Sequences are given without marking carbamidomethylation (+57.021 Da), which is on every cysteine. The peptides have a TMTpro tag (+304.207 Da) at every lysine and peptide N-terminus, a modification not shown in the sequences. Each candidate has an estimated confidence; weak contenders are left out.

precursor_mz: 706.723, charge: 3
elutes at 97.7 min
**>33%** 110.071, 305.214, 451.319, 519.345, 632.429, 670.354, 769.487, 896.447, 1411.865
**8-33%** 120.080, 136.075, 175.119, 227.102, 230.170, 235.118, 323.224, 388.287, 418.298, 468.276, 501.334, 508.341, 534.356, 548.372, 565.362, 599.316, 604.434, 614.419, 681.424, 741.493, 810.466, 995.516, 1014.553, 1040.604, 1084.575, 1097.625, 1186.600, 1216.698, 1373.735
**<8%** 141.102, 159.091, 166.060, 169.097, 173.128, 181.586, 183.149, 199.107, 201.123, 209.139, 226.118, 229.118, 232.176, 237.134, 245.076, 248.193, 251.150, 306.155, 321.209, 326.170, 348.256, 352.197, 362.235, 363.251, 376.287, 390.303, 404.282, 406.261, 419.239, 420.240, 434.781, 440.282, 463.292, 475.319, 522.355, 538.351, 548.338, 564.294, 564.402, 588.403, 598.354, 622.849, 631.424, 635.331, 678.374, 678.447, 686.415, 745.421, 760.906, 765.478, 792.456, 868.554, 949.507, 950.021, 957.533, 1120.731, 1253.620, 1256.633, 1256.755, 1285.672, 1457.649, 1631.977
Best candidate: LTLHVGDGFEFM(ox)K
Confidence: 99%
Modifications: oxidation on M12
Calculated monoisotopic mass: 2117.1476 Da
Share of listed intensity explained: 57%
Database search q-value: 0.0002
Source protein: Spermidine synthase (Srm, Q64674)
Position in protein: 149-161
Organism: Mus musculus
Precursor neutral mass: 2117.147 Da
Residues the ladder does not order: none
Peak labels: 110.071 = immonium H, 120.080 = immonium F, 209.139 = internal HV-CO, 237.134 = internal HV, 251.150 = internal LH, 305.214 = cleaved tag, 352.197 = internal TLH, 390.303 = a1+, 418.298 = b1+, 434.781 = b5++, 451.319 = y1+, 463.292 = b6++, 501.334 = b2-H2O+, 519.345 = b2+, 534.356 = y2-CH4SO+, 598.354 = y2+, 604.434 = a3+, 614.419 = b3-H2O+, 622.849 = b9++, 632.429 = b3+, 681.424 = y3-CH4SO+, 741.493 = a4+, 745.421 = y3+, 760.906 = b11++, 769.487 = b4+, 810.466 = y4-CH4SO+, 868.554 = b5+, 957.533 = y5-CH4SO+, 1014.553 = y6-CH4SO+, 1040.604 = b7+, 1097.625 = b8+, 1186.600 = y8-CH4SO+, 1285.672 = y9-CH4SO+, 1373.735 = b10+

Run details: The material is from Mus musculus. Recorded for this sample: material: chondrocytes; extract: total protein (unenriched); fraction: 01. Protein digestion was performed with trypsin. The instrument used was Orbitrap Fusion Lumos.